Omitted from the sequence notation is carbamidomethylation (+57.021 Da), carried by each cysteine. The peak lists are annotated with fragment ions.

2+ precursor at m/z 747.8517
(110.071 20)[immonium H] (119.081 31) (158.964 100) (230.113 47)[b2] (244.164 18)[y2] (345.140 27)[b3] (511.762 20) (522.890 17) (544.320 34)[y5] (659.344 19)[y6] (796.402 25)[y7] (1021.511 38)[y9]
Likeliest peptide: TQDEPQHDSGRPK
How sure: almost certain
Elemental formula: C60H95N21O24
Mass error: +2.0 ppm
Bonds covered: 7 of 12
Protein's organism: Rattus norvegicus
Neutral mass: 1493.689 Da
Order not shown by the fragments: T1-Q2, P5-Q6, S9-R11, P12-K13

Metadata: The sample was sourced from Rattus norvegicus. Recorded for this sample: method: nanoLC-MS/MS, data-dependent acquisition, label-free. Digestion of the proteins employed trypsin.